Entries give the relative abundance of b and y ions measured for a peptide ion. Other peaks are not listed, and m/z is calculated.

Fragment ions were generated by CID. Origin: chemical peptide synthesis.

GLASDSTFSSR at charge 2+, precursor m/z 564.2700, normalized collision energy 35
171.113  11 "b2";
175.119  2 "y1";
242.150  22 "b3";
262.151  12 "y2";
329.182  17 "b4";
342.669  1 "y6^2";
349.183  42 "y3";
400.183  1 "y7^2";
444.209  33 "b5";
479.217  99 "y9^2";
496.251  45 "y4";
531.241  16 "b6";
535.759  6 "y10^2";
597.299  31 "y5";
632.289  14 "b7";
684.331  64 "y6";
779.357  19 "b8";
799.358  60 "y7";
866.389  10 "b9";
886.390  100 "y8";
953.421  4 "b10";
957.427  82 "y9"

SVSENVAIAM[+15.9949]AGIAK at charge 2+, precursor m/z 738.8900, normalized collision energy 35
218.150  3 "y2";
274.140  1 "b3";
331.234  6 "y3";
339.186  1 "y7^2";
388.255  6 "y4";
403.182  2 "b4";
431.247  3 "y9^2";
459.293  11 "y5";
517.225  5 "b5";
602.324  2 "y12^2";
606.328  26 "y6";
616.294  22 "b6";
645.840  24 "y13^2";
677.365  76 "y7";
687.331  7 "b7";
695.374  6 "y14^2";
790.449  32 "y8";
800.415  15 "b8";
861.486  100 "y9";
871.452  8 "b9";
960.555  15 "y10";
1018.487  5 "b10";
1074.598  12 "y11";
1089.525  4 "b11";
1146.546  7 "b12";
1203.640  3 "y12";
1259.630  12 "b13";
1290.672  5 "y13";
1330.667  8 "b14"

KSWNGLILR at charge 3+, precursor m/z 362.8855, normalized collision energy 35
175.119  23 "y1";
201.147  16 "y3^2";
201.610  4 "b3^2";
216.134  1 "b2";
257.689  6 "y4^2";
258.632  2 "b4^2";
286.200  4 "y5^2";
287.143  7 "b5^2";
288.203  23 "y2";
343.685  78 "b6^2";
400.227  27 "b7^2";
401.287  100 "y3";
402.214  18 "b3";
436.261  6 "y7^2";
456.769  8 "b8^2";
479.777  4 "y8^2";
514.371  10 "y4";
516.257  3 "b4";
571.393  1 "y5";
573.278  18 "b5";
685.436  1 "y6";
686.362  9 "b6"

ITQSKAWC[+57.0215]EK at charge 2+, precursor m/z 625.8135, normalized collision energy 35
215.139  3 "b2";
276.155  4 "y2";
279.666  1 "b5^2";
315.184  1 "b6^2";
343.198  2 "b3";
347.155  2 "y5^2";
408.224  1 "b7^2";
411.202  1 "y6^2";
430.230  7 "b4";
436.186  19 "y3";
454.718  2 "y7^2";
488.239  4 "b8^2";
518.748  29 "y8^2";
552.761  12 "b9^2";
558.325  7 "b5";
569.271  100 "y9^2";
622.265  1 "y4";
629.362  1 "b6";
693.302  54 "y5";
815.441  10 "b7";
821.397  19 "y6";
908.429  45 "y7";
975.472  6 "b8";
1036.488  17 "y8";
1104.514  10 "b9";
1137.536  3 "y9"

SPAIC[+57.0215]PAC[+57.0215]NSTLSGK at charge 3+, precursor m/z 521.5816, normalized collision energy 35
147.113  1 "y1";
185.092  8 "b2";
204.134  2 "y2";
253.153  2 "y5^2";
256.129  9 "b3";
291.166  7 "y3";
296.669  7 "y6^2";
353.690  7 "y7^2";
369.213  37 "b4";
404.250  27 "y4";
433.705  26 "y8^2";
469.224  18 "y9^2";
505.298  100 "y5";
517.750  4 "y10^2";
529.244  80 "b5";
592.330  31 "y6";
626.297  14 "b6";
654.308  15 "y12^2";
689.826  40 "y13^2";
697.334  49 "b7";
706.373  45 "y7";
857.364  15 "b8";
866.404  26 "y8";
937.441  2 "y9";
971.407  8 "b9";
1034.494  1 "y10";
1058.439  2 "b10"

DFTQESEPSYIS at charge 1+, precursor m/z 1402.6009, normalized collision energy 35
469.229  1 "y4";
492.209  1 "b4";
566.282  28 "y5";
621.251  4 "b5";
695.325  2 "y6";
708.284  1 "b6";
782.357  3 "y7";
837.326  19 "b7";
911.399  2 "y8";
934.379  2 "b8";
1021.411  4 "b9";
1039.458  2 "y9";
1140.505  3 "y10";
1184.474  36 "b10";
1287.574  1 "y11";
1297.558  100 "b11"

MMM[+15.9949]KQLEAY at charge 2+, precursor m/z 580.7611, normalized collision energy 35
182.081  13 "y1";
253.118  22 "y2";
263.088  6 "b2";
269.613  1 "b4^2";
376.203  1 "y6^2";
382.161  5 "y3";
390.184  1 "b6^2";
410.124  5 "b3";
449.721  4 "y7^2";
454.706  14 "b7^2";
490.224  100 "b8^2";
495.245  4 "y4";
515.241  17 "y8^2";
538.219  4 "b4";
623.304  2 "y5";
666.277  6 "b5";
751.398  11 "y6";
779.361  24 "b6";
898.434  26 "y7";
908.404  53 "b7";
979.441  24 "b8";
1029.474  4 "y8"

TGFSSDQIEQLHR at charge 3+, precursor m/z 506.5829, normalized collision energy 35
159.076  4 "b2";
175.119  1 "y1";
213.135  1 "y3^2";
277.164  1 "y4^2";
306.145  5 "b3";
312.178  2 "y2";
341.685  1 "y5^2";
393.177  1 "b4";
398.227  1 "y6^2";
425.262  2 "y3";
462.257  3 "y7^2";
480.209  1 "b5";
519.770  3 "y8^2";
553.320  2 "y4";
563.286  18 "y9^2";
595.236  1 "b6";
606.802  87 "y10^2";
672.315  2 "b12^2";
680.336  100 "y11^2";
682.363  4 "y5";
708.847  30 "y12^2";
723.294  1 "b7";
795.447  1 "y6";
836.378  1 "b8";
923.506  1 "y7";
965.421  1 "b9";
1038.533  1 "y8";
1093.480  1 "b10";
1125.565  1 "y9";
1206.564  1 "b11"

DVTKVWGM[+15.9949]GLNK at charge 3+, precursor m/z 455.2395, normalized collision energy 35
131.081  1 "y2^2";
147.113  2 "y1";
215.103  14 "b2";
216.134  2 "y4^2";
261.156  1 "y2";
272.160  1 "b5^2";
289.652  1 "y5^2";
316.150  1 "b3";
318.163  2 "y6^2";
365.200  2 "b6^2";
374.240  1 "y3";
393.711  1 "b7^2";
411.202  7 "y7^2";
431.261  6 "y4";
444.245  8 "b4";
460.737  1 "y8^2";
467.229  1 "b8^2";
495.739  1 "b9^2";
524.784  5 "y9^2";
543.314  3 "b5";
552.281  3 "b10^2";
575.308  100 "y10^2";
578.297  2 "y5";
609.303  2 "b11^2";
624.842  1 "y11^2";
635.318  3 "y6";
729.393  1 "b6";
786.414  1 "b7";
821.397  1 "y7";
920.466  1 "y8";
933.450  1 "b8";
990.471  1 "b9";
1048.561  1 "y9";
1103.555  1 "b10"

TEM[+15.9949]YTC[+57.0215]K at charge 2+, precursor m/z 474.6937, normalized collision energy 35
147.113  1 "y1";
231.098  34 "b2";
286.131  2 "y4^2";
307.143  7 "y2";
359.649  7 "y5^2";
378.133  7 "b3";
408.191  15 "y3";
424.170  6 "y6^2";
541.196  5 "b4";
571.254  40 "y4";
642.244  4 "b5";
718.290  100 "y5";
802.275  4 "b6";
847.332  4 "y6"

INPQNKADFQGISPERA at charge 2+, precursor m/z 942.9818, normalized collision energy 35
325.187  1 "b3";
375.199  1 "y3";
429.227  1 "y8^2";
441.227  1 "b8^2";
453.246  1 "b4";
472.251  5 "y4";
559.283  11 "y5";
560.275  3 "y10^2";
567.289  1 "b5";
607.302  1 "b11^2";
659.841  1 "y12^2";
672.367  1 "y6";
695.383  1 "b6";
707.360  1 "b13^2";
716.863  2 "y13^2";
729.389  6 "y7";
766.421  2 "b7";
780.892  1 "y14^2";
829.418  100 "y15^2";
857.448  3 "y8";
881.448  7 "b8";
886.440  6 "y16^2";
898.458  4 "b16^2";
1004.516  15 "y9";
1028.516  1 "b9";
1119.543  8 "y10";
1156.575  1 "b10";
1190.580  12 "y11";
1213.596  1 "b11";
1318.675  4 "y12";
1326.680  3 "b12";
1413.712  2 "b13";
1432.718  4 "y13";
1560.776  1 "y14";
1639.807  1 "b15";
1657.829  1 "y15"